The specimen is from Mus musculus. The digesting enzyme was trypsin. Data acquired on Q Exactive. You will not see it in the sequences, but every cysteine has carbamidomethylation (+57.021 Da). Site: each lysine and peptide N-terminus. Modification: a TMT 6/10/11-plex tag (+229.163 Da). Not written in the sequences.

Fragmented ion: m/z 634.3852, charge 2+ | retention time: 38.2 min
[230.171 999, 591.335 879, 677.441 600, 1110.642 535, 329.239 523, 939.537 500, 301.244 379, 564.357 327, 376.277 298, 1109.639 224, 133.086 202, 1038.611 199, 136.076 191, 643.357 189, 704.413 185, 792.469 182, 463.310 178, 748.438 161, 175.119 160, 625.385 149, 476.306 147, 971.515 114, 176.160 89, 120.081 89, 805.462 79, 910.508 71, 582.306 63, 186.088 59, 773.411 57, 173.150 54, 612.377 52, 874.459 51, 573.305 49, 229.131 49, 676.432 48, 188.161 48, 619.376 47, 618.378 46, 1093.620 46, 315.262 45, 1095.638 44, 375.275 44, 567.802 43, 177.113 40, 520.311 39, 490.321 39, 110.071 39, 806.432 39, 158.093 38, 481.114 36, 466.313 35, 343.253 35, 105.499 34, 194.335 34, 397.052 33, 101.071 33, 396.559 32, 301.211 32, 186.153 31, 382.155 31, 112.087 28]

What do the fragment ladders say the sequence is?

Since the precursor at m/z 634.3852 has charge 2+, its neutral mass is 1266.756 Da.

y ladder, read from the C-terminal end, beginning with water plus a proton (19.018):
y1 376.277: +357.259 = K(+229.16)
y2 463.310: +87.033 = S
y3 564.357: +101.047 = T
y4 677.441: +113.084 = L/I
y5 792.469: +115.028 = D
y6 939.537: +147.068 = F
Gap from the last y ion to MH+: 328.23 = V with the terminal +229.16

b series, N-terminal residue first, counted from a proton (1.007):
b1 329.239: +328.232 = V with the terminal +229.16
b2 476.306: +147.067 = F
b3 591.335: +115.029 = D
b4 704.413: +113.078 = L/I
b5 805.462: +101.049 = T
Delta mass, final b ion to full peptide (MH+ minus water): 444.29 = possibly K(+229.16) + S

The peptide assignment is VFDITSK, for which the calculated mass is 1266.759 Da. The ladders do not distinguish L from I.

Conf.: 0.99
Marked peaks: 376.277 [y1] | 463.310 [y2] | 564.357 [y3] | 677.441 [y4] | 792.469 [y5] | 939.537 [y6] | 329.239 [b1] | 476.306 [b2] | 591.335 [b3] | 704.413 [b4] | 805.462 [b5] | 301.244 [a1] | 625.385 [precursor-H2O++] | 120.081 [imm. F] | 230.171 [intact tag]